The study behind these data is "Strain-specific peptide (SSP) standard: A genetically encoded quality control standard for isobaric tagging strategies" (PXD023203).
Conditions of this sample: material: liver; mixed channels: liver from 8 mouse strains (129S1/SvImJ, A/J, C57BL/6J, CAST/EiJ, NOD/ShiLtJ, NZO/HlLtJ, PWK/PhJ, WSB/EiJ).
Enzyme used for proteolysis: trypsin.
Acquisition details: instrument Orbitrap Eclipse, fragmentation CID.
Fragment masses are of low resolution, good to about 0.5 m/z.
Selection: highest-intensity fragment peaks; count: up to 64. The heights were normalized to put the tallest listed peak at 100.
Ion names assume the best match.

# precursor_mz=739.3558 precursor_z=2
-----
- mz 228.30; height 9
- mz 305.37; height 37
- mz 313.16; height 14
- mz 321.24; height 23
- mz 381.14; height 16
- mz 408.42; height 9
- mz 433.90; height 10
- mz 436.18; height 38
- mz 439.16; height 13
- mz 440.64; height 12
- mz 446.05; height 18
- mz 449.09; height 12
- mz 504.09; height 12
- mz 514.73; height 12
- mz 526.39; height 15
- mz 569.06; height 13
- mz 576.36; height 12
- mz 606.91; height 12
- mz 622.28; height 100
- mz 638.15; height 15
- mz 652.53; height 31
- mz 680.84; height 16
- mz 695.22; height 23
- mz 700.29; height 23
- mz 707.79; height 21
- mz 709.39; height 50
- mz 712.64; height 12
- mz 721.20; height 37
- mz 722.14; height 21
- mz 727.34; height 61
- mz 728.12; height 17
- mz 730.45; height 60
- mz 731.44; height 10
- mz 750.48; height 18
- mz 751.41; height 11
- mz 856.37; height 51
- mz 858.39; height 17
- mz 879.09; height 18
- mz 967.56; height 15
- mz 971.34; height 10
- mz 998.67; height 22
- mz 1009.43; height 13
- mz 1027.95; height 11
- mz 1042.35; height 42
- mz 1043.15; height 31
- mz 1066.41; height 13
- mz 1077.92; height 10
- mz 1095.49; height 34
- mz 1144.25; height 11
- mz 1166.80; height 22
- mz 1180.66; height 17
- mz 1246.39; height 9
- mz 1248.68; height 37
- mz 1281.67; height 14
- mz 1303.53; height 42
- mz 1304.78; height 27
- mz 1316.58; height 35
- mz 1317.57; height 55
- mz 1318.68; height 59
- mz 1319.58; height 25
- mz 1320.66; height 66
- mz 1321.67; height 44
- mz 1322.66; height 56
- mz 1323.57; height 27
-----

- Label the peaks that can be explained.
  y7 (727.34), y8 (856.37), y9 (971.34), y10 (1042.35), b1 (436.18), b3 (622.28), b8 (1095.49), b10 (1303.53), b10(2+) (652.53), precursor-H2O(2+) (730.45), y10 M+1 (1043.15)

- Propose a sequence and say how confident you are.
  #1 (tmtpro)-MADEAGSEAHR	0.99

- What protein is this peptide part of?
  Fibrinogen alpha chain (Fga, E9PV24), residues 525 to 535.

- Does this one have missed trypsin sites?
  Zero.

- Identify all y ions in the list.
  y7, y8, y9 and y10.

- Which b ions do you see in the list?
  b1, b3, b8 and b10.